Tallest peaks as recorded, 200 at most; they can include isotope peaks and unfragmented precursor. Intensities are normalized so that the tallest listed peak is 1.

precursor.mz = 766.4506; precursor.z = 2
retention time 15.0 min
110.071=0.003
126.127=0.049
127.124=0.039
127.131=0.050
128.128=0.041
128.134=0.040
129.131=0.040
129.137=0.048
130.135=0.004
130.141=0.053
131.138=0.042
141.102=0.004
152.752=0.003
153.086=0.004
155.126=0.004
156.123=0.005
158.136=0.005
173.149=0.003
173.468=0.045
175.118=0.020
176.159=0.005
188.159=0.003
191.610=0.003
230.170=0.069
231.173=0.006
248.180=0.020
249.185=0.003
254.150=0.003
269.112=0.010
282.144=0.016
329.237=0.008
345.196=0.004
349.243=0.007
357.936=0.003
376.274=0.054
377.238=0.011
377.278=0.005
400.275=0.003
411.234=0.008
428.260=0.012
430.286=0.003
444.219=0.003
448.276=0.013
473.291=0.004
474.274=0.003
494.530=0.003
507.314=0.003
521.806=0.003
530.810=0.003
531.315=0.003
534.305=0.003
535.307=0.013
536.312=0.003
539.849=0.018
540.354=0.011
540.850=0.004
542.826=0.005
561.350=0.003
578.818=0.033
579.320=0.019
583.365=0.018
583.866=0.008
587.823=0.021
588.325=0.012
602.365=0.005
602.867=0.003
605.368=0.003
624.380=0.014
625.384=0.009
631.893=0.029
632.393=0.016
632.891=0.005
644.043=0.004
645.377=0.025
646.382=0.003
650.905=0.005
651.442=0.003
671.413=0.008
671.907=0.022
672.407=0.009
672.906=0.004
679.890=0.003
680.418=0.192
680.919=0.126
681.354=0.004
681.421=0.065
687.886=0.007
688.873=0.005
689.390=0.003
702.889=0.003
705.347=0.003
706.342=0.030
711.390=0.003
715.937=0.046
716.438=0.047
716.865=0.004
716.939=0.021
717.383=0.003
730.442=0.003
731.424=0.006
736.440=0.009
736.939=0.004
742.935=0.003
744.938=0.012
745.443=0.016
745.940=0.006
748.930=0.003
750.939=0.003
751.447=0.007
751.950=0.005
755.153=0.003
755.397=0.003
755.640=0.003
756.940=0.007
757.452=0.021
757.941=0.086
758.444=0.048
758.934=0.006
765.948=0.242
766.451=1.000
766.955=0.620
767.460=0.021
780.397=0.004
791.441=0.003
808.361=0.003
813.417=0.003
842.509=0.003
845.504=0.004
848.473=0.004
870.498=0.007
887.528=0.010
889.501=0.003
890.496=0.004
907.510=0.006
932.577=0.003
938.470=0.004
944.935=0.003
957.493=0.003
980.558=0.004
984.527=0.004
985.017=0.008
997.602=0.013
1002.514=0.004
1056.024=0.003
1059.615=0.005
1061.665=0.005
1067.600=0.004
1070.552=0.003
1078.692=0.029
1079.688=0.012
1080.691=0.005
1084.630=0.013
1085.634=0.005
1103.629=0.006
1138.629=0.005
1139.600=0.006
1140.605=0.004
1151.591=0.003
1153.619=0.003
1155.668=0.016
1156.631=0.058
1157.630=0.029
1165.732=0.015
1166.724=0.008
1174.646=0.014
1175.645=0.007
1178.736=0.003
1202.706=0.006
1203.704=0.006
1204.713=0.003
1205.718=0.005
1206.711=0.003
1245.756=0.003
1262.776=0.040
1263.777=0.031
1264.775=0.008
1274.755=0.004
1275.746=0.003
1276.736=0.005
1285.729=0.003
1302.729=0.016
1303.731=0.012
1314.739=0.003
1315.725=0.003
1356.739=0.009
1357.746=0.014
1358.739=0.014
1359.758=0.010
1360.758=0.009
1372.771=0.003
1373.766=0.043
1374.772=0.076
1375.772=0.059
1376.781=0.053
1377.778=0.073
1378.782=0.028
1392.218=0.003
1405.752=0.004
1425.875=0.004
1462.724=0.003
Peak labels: 376.274 (y1), 645.377 (y4), 997.602 (y7), 1084.630 (y8), 1155.668 (y9), 377.238 (b1), 448.276 (b2), 535.307 (b3), 731.424 (b5), 887.528 (b6), 1156.631 (b9), 578.818 (b9^2+), 473.291 (y2-H2O), 474.274 (y2-NH3), 1067.600 (y8-NH3), 534.305 (y8-NH3^2+), 870.498 (b6-NH3), 1138.629 (b9-H2O), 1139.600 (b9-NH3), 349.243 (a1), 507.314 (a3), 757.452 (prec-H2O^2+), 757.941 (prec-NH3^2+), 766.451 (prec^2+), 230.170 (cleaved tag), 126.127 (tag reporter), 127.124 (tag reporter), 127.131 (tag reporter), 128.128 (tag reporter), 128.134 (tag reporter), 129.131 (tag reporter), 129.137 (tag reporter), 130.135 (tag reporter), 130.141 (tag reporter), 131.138 (tag reporter), 231.173 (cleaved tag isotope), 377.278 (y1 isotope), 536.312 (b3 isotope), 579.320 (b9^2+ isotope), 646.382 (y4 isotope), 758.444 (prec-NH3^2+ isotope), 766.955 (prec^2+ isotope), 767.460 (prec^2+ 2nd isotope), 1085.634 (y8 isotope), 1140.605 (b9-NH3 isotope), 1157.630 (b9 isotope)
Top candidate: (tmt)-FASPVRPGDK(tmt)
Estimated confidence: 0.99
Mods: a TMT 6/10/11-plex tag on the N-terminus and a TMT 6/10/11-plex tag on K10 | Elemental formula: C64[13C]8H116N16[15N]2O18 | Intensity explained: 56% | Bond coverage: 6 of 9 | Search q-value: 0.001 | Source protein: Uncharacterized protein (CTHT_0073170, G0SHS2) | Neutral mass: 1530.887 Da

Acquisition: Biological source: Thermochaetoides thermophila. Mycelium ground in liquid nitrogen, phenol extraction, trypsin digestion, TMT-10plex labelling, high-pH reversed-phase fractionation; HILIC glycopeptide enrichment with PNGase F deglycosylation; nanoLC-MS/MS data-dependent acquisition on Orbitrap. Sample conditions: strain: CGMCC 3.17990; material: mycelium; medium: CCM medium; time: 3 days growth; temperature: 30, 50 and 55 °C mixed in one TMT set; fraction: 2. Peptides were generated by digestion with trypsin. How were the spectra acquired? On Q Exactive Plus, using HCD.